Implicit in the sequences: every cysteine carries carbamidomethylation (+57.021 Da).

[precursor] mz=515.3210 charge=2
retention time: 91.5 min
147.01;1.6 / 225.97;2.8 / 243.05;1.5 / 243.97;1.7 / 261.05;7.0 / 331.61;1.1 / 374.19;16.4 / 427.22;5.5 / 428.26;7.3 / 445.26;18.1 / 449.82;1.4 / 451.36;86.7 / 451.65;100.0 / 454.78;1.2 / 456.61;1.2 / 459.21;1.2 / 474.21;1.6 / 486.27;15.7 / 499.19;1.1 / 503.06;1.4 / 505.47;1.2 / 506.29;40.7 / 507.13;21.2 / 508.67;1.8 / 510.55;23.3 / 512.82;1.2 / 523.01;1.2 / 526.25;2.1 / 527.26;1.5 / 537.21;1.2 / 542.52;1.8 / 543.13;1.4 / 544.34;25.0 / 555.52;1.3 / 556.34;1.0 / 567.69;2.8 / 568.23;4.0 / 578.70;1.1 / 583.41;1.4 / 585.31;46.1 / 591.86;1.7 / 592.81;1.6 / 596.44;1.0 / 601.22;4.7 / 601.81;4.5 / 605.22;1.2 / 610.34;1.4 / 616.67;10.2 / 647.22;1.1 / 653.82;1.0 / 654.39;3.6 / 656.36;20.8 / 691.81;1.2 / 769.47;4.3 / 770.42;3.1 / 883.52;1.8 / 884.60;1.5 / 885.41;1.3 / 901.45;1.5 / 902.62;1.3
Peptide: GAPFIVAINK, probability 99%
PTMs: none | Molecular formula: C49H80N12O12 | Mass error: +24.8 ppm | Cleavages seen: 6 of 9 | Protein match: Electron transfer flavoprotein alpha subunit (dsmv_2948, S7UZP0) | Position in protein: 67-76 | Neutral mass: 1028.627 Da
Fragment ions:
- y2, 261.05
- y3, 374.19
- y4, 445.26
- y5, 544.34
- y8^2, 451.65
- b3, 225.97
- b5, 486.27
- b6, 585.31
- b7, 656.36
- b8, 769.47
- y4-H2O, 427.22
- y4-NH3, 428.26
- y5-H2O, 526.25
- precursor-H2O^2, 506.29

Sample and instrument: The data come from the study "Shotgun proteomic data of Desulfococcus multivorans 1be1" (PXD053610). This sample is of Desulfococcus multivorans DSM 2059 origin. Cell pellets lysed in urea/thiourea buffer, reduced (DTT), alkylated (iodoacetamide), trypsin in-solution digest; nanoLC trap-column with 25 cm C18, 240-min gradient; captive spray ESI, amaZon speed ETD ion trap, positive mode, top-20 MS/MS. The sample: strain: 1be1 (DSM 2059); material: cells; extract: whole-cell lysate, tryptic digest (soluble proteins, shotgun). Proteolytic enzyme: trypsin. Acquisition instrument: Bruker Daltonics amaZon series. Fragment masses are of low resolution, good to about 0.5 m/z.